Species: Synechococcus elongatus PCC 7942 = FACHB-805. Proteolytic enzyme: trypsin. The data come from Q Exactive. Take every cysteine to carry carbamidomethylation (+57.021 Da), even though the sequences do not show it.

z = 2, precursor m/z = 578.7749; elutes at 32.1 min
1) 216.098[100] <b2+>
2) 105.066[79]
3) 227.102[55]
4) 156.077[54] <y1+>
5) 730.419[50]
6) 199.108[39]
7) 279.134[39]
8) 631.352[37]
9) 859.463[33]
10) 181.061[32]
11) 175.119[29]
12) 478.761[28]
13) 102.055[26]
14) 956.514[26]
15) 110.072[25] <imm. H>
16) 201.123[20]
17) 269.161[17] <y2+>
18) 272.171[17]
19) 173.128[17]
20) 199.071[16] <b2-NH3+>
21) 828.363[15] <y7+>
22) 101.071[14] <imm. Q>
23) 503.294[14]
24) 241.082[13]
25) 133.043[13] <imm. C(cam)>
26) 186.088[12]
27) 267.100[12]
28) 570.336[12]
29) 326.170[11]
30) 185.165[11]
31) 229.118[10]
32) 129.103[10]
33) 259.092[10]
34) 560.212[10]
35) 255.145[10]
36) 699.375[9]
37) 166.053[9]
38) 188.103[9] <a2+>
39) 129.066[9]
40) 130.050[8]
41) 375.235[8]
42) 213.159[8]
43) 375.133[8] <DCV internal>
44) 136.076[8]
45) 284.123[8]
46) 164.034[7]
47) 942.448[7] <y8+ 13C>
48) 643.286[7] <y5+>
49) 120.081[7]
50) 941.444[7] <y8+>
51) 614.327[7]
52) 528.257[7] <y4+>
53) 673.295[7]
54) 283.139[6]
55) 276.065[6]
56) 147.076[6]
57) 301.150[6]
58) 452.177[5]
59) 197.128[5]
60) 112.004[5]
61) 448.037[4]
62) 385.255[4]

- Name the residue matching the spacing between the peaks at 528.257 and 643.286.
  A gap of 115.029 fits aspartate (D), residue mass 115.027.

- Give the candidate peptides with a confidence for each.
  - SQIGQDCVIH | 99%

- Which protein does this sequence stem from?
  UDP-3-O-acylglucosamine N-acyltransferase (lpxD, Q31N90), residues 173 to 182.

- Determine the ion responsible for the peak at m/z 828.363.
  m/z 828.363 is y7+: the last 7 residues (GQDCVIH), charge 1+.

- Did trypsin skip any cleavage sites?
  None were missed.

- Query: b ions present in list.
  b2.